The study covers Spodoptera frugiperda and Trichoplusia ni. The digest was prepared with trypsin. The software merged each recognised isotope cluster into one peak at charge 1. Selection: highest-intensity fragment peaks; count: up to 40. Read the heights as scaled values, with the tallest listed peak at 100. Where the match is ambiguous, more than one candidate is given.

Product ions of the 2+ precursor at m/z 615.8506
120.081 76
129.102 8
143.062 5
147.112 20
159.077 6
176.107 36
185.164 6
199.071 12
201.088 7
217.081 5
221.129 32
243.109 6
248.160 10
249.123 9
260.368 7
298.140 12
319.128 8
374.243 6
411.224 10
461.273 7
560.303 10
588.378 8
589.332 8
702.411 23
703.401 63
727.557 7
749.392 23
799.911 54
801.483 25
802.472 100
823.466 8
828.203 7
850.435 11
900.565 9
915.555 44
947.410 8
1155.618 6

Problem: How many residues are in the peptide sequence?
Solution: It has 12 residues.

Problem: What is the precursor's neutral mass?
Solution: First m/z − 1.00728, then × 2: 1229.687 Da.

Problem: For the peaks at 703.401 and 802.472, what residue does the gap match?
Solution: The peaks are 99.071 apart, matching valine (V) with residue mass 99.068.

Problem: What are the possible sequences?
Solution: ESVLVDITGGIK
Assignment confidence: 0.99
Other candidates: n/a

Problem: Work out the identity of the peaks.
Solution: 147.112: y1 +K, 374.243: y4 +GGI, 588.378: y6 +IT, 703.401: y7 +D, 802.472: y8 +V, 915.555: y9 +L, 217.081: b2 +ES, 129.102: y1-H2O, 199.071: b2-H2O, 298.140: b3-H2O, 411.224: b4-H2O

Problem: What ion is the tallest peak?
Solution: m/z 802.472 corresponds to y8, i.e. the last 8 residues (VDITGGIK), charge 1+.